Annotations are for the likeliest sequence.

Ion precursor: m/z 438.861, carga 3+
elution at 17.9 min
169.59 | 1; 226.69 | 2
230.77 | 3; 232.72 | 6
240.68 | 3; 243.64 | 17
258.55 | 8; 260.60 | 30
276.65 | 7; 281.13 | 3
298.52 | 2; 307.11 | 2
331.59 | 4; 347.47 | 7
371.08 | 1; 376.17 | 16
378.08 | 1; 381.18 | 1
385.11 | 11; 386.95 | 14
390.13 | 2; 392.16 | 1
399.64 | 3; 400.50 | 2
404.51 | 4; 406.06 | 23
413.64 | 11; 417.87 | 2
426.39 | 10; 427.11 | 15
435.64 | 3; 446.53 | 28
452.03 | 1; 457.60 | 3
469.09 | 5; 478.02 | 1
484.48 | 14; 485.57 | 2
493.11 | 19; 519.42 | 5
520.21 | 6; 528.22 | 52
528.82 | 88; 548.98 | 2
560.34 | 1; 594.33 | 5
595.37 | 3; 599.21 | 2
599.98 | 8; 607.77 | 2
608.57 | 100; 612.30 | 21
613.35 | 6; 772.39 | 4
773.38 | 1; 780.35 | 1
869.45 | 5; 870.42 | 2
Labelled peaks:
y2+ +RT 276.65
y3+ +H 413.64
y4+ +A 484.48
y5++ +Q 307.11
y6++ +C[+57.0215] 386.95
y7++ +P 435.64
y8++ +D 493.11
y9++ +A 528.22
y10++ +C[+57.0215] 608.57
b2+ +VC[+57.0215] 260.60
b3+ +A 331.59
b4+ +D 446.53
y4+ 13C 485.57
Peptide call: VC[+57.0215]ADPC[+57.0215]QAHRT
How sure: confident, 99%
PTMs: carbamidomethylation on C2 and carbamidomethylation on C6
Formula: C51H83N19O18S2
Theoretical neutral mass: 1313.5605 Da
Intensity explained: 47%
Protein: Uromodulin (UMOD, P07911)
Protein's organism: Homo sapiens
Observed mass: 1313.561 Da

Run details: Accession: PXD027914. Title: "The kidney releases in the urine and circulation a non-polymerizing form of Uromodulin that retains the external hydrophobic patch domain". The sample derives from Homo sapiens. Experimental condition: method: Orbitrap Fusion Lumos, chymotrypsin digest, CID. Digested with chymotrypsin. Fragment ions were generated by CID. The fragment scans are low resolution (about ±0.5 m/z).